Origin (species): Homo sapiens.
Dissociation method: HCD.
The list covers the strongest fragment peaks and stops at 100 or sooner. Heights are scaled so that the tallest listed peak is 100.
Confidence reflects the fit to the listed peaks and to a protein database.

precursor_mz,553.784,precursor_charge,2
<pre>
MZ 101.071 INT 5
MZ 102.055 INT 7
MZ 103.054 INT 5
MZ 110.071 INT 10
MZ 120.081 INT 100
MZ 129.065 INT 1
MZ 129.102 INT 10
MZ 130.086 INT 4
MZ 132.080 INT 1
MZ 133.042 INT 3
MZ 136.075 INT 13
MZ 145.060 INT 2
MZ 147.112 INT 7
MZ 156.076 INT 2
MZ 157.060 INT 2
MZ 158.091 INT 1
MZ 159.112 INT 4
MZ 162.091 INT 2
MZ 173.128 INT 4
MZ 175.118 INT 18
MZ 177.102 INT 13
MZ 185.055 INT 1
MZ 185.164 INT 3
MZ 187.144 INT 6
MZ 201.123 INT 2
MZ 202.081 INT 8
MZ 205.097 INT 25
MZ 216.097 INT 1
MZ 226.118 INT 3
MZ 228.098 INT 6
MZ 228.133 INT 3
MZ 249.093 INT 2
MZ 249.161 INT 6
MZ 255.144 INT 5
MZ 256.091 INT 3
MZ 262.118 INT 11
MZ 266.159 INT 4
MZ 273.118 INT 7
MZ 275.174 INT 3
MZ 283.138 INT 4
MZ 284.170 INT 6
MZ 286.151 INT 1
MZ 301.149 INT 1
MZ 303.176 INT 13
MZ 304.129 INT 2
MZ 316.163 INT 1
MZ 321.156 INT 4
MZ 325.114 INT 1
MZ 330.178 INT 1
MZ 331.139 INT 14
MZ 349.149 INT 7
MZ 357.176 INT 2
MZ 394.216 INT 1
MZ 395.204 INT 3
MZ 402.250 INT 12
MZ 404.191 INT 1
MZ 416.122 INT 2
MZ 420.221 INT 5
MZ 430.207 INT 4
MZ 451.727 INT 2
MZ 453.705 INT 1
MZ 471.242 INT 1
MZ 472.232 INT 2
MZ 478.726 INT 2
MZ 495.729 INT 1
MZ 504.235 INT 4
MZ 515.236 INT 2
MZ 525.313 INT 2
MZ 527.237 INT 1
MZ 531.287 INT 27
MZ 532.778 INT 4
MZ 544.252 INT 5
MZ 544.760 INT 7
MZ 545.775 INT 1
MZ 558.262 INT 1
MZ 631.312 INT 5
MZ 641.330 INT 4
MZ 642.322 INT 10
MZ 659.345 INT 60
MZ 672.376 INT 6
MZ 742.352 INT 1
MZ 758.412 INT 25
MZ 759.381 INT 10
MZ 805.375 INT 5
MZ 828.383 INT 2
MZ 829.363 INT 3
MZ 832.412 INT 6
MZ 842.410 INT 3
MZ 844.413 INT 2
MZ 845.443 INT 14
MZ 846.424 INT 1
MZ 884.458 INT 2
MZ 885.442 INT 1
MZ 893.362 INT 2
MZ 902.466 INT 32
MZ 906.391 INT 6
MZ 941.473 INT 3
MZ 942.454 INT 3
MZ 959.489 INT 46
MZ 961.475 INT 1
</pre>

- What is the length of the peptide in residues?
  Its length is 10 residues.

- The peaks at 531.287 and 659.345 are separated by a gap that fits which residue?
  The gap equals 128.058 and corresponds to glutamine (Q), which has a residue mass of 128.059.

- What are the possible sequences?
  FGGSVQEVQR [99%]

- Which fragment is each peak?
  101.071: imm Q, 102.055: imm E, 120.081: imm F, 145.060: internal GS, 158.091: y1-NH3, 175.118: y1, 177.102: a2, 202.081: internal GGS, 205.097: b2, 228.133: internal VQ, 262.118: b3, 286.151: y2-NH3, 301.149: internal GGSV, 303.176: y2, 321.156: a4, 330.178: y5 2+, 331.139: b4-H2O, 349.149: b4, 357.176: internal VQE, 430.207: b5-H2O, 471.242: y9-H2O 2+, 531.287: y4, 558.262: b6-H2O, 641.330: y5-H2O, 642.322: y5-NH3, 659.345: y5, 758.412: y6, 845.443: y7, 884.458: y8-H2O, 885.442: y8-NH3, 902.466: y8, 941.473: y9-H2O, 942.454: y9-NH3, 959.489: y9

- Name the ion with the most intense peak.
  The m/z 120.081 peak is imm F, meaning the immonium ion of phenylalanine.

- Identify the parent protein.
  Histo-blood group ABO system transferase (ABO, P16442), residues 270 to 279.

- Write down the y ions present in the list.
  y1, y2, y4, y5, y6, y7, y8 and y9.

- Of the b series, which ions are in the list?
  b2, b3 and b4.